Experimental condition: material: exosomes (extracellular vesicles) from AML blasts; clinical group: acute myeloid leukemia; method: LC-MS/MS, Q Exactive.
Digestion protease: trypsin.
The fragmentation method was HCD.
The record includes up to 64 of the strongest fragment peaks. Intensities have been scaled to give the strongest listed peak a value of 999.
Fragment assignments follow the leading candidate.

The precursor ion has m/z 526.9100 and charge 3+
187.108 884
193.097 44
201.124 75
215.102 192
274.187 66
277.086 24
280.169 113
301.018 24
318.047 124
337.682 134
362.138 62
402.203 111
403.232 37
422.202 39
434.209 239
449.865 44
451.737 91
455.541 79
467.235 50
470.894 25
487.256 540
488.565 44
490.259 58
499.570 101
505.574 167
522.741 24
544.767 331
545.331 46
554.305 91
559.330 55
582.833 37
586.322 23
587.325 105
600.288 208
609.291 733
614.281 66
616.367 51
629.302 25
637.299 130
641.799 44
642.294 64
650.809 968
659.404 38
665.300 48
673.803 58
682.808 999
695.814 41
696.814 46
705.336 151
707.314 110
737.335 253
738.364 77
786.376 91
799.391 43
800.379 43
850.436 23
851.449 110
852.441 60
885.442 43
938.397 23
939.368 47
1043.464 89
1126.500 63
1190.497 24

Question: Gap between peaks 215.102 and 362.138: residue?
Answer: Spacing 147.036 -> methionine (M) with oxidation, residue mass 147.035.

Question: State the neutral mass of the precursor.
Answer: Neutral mass = 3 × (m/z − 1.00728) = 1577.708 Da.

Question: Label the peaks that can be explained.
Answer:
- 187.11: a2
- 215.10: b2
- 277.09: internal-M[Oxidation]E
- 280.17: y4^2+
- 337.68: y5^2+
- 362.14: b3
- 402.20: y6^2+
- 403.23: y3
- 451.74: y7^2+
- 455.54: y11^3+
- 487.26: y8^2+
- 488.57: y12^3+
- 505.57: precursor-CH4SO^3+
- 544.77: y9^2+
- 559.33: y4
- 600.29: y10-H2O^2+
- 609.29: y10^2+
- 650.81: y11-CH4SO^2+
- 673.80: y11-H2O^2+
- 682.81: y11^2+
- 786.38: y6-NH3
- 885.44: y7-NH3

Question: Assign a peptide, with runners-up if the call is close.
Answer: DVM[Oxidation]EDAVEDRLDR [very strong, 99%]